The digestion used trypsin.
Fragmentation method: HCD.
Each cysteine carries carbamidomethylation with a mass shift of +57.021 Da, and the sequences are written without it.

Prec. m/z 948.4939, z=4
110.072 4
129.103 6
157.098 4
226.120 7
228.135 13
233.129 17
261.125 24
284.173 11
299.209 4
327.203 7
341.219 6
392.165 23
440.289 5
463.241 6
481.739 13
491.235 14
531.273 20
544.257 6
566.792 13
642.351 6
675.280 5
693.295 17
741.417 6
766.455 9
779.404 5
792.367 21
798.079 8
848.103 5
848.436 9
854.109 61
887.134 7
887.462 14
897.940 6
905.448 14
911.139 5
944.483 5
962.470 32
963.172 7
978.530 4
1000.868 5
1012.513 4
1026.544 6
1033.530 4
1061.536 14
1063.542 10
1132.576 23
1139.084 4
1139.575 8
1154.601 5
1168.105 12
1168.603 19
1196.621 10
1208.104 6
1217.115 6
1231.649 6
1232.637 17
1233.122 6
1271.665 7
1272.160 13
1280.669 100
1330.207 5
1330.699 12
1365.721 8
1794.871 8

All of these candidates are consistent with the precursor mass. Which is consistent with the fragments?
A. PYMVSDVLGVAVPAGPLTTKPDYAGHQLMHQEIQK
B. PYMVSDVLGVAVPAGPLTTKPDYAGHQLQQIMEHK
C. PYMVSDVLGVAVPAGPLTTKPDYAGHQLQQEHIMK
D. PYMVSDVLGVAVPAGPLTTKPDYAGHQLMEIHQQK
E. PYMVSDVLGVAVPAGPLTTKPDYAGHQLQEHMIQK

Option B: PYMVSDVLGVAVPAGPLTTKPDYAGHQLQQIMEHK. b and y ions matched in the spectrum: 23 for A, 25 for B, 23 for C, 23 for D and 23 for E.

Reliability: 99%
Peak assignments:
ion	m/z
imm(H)	110.072
y1-18	129.103
int(GV)	157.098
int(PAG)	226.120
int(GVA)	228.135
a2	233.129
b2	261.125
y2	284.173
int(TKP)	327.203
int(LGVA)	341.219
b3	392.165
a4	463.241
b4	491.235
y4	544.257
b6-18	675.280
b6	693.295
b7	792.367
y21^3	798.079
y23^3	854.109
y24^3	887.134
y24^3+i	887.462
y15^2	897.940
b8	905.448
b9	962.470
y17^2	1012.513
y8	1026.544
b10	1061.536
b11	1132.576
y9	1154.601
y20^2	1168.105
y20^2+i	1168.603
y21^2	1196.621
b12	1231.649
y23-18^2	1271.665
y23-17^2	1272.160
y23^2	1280.669
y24^2	1330.207
y24^2+i	1330.699
y25^2	1365.721
y15	1794.871